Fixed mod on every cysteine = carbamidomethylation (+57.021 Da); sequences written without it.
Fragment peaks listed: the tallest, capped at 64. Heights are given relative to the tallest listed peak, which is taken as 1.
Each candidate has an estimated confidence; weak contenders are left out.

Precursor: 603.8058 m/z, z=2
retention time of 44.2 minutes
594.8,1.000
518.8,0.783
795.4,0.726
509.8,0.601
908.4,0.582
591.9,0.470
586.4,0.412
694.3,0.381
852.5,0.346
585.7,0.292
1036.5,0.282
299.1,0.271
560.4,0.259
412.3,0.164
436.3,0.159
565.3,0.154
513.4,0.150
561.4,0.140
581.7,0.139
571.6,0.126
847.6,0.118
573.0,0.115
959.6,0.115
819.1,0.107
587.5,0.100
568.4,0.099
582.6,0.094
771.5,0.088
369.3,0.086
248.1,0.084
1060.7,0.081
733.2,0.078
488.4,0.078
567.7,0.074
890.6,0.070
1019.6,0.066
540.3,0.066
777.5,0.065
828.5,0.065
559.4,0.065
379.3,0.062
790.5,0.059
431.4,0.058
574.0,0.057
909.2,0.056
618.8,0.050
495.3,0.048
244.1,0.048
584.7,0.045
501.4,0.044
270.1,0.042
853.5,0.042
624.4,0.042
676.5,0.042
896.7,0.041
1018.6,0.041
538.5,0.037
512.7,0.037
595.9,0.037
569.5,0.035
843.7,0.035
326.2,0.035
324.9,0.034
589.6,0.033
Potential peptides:
1. AVQLTEEGMTK [99%]
Molecular formula: C50H87N13O19S | Matched intensity: 59% | Cleavages seen: 10 of 10 | Protein: Protein translocase subunit SecA (secA, P28366) | Residues: 258-268 | Order taken from the database: none
Fragment ions:
mz,ion
248.1,y2 +TK
379.3,y3 +M
436.3,y4 +G
565.3,y5 +E
694.3,y6 +E
795.4,y7 +T
908.4,y8 +L
1036.5,y9 +Q
518.8,y9 2+
568.4,y10 2+ +V
299.1,b3 +AVQ
412.3,b4 +L
513.4,b5 +T
771.5,b7 +EE
828.5,b8 +G
959.6,b9 +M
1060.7,b10 +T
1019.6,y9-NH3
509.8,y9-H2O 2+
495.3,b5-H2O
624.4,b6-H2O
594.8,precursor-H2O 2+

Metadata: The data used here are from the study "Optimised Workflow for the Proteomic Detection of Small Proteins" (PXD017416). Sample from Bacillus subtilis subsp. subtilis str. 168. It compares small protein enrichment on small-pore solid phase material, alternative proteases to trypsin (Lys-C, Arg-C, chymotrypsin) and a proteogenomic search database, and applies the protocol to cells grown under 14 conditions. Sample details: strain: 168 trp+; material: cells; extract: Lys-C digest; method: LTQ Orbitrap Elite, CID. The proteins underwent trypsin digestion. The spectra were recorded with CID fragmentation. Fragments were measured at unit resolution, so match them within 0.5 m/z.